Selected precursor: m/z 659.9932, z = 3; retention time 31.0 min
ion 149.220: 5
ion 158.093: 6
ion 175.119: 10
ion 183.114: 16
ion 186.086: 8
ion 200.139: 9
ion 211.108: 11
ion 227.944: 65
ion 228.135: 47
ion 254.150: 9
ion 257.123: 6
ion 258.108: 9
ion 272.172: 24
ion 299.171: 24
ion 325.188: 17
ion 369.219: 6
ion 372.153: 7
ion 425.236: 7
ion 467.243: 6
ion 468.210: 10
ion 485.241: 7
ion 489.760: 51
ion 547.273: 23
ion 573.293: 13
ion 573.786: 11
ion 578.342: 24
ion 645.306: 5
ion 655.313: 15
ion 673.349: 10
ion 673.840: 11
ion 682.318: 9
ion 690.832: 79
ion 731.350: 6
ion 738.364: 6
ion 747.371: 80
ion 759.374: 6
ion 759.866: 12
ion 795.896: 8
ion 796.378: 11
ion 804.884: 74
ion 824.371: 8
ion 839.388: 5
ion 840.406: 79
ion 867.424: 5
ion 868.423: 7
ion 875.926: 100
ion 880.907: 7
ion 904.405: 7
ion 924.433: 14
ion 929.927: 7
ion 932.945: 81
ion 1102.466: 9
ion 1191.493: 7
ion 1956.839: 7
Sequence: INAAN(+0.98)IATDDERDKFAGR
Estimated confidence: near certain
Elemental formula: C82H132N26O31 | Calculated monoisotopic mass: 1976.9552 Da | Intensity explained: 73% | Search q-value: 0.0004
Identified fragments:
ion 149.220: 5 = none
ion 158.093: 6 = y1-NH3
ion 175.119: 10 = y1
ion 183.114: 16 = none
ion 186.086: 8 = NA internal
ion 200.139: 9 = a2
ion 211.108: 11 = b2-NH3
ion 227.944: 65 = none
ion 228.135: 47 = b2
ion 254.150: 9 = none
ion 257.123: 6 = NAA internal
ion 258.108: 9 = AAN(+0.98) internal
ion 272.172: 24 = none
ion 299.171: 24 = b3
ion 325.188: 17 = none
ion 369.219: 6 = none
ion 372.153: 7 = NAAN(+0.98) internal
ion 425.236: 7 = y7^2
ion 467.243: 6 = none
ion 468.210: 10 = b5-NH3
ion 485.241: 7 = b5
ion 489.760: 51 = y8^2
ion 547.273: 23 = y9^2
ion 573.293: 13 = none
ion 573.786: 11 = none
ion 578.342: 24 = y5
ion 645.306: 5 = none
ion 655.313: 15 = y11^2
ion 673.349: 10 = none
ion 673.840: 11 = none
ion 682.318: 9 = y12-NH3^2
ion 690.832: 79 = y12^2
ion 731.350: 6 = none
ion 738.364: 6 = y13-H2O^2
ion 747.371: 80 = y13^2
ion 759.374: 6 = none
ion 759.866: 12 = none
ion 795.896: 8 = none
ion 796.378: 11 = y14-NH3^2
ion 804.884: 74 = y14^2
ion 824.371: 8 = none
ion 839.388: 5 = none
ion 840.406: 79 = y15^2
ion 867.424: 5 = b9-H2O
ion 868.423: 7 = none
ion 875.926: 100 = y16^2
ion 880.907: 7 = none
ion 904.405: 7 = none
ion 924.433: 14 = y17-NH3^2
ion 929.927: 7 = none
ion 932.945: 81 = y17^2
ion 1102.466: 9 = none
ion 1191.493: 7 = none
ion 1956.839: 7 = none

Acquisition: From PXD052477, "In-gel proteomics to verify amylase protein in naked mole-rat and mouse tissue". The study's record names Mus musculus and Heterocephalus glaber. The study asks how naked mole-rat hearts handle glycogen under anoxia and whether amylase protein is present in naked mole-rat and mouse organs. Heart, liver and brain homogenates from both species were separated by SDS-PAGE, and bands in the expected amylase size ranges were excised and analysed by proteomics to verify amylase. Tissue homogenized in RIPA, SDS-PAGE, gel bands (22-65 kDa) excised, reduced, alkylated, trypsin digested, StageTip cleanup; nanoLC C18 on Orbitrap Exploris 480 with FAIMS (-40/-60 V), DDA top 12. Sample conditions: extract: in-gel tryptic digest. Cleaved with trypsin. Instrument and fragmentation method: Orbitrap Exploris 480, HCD.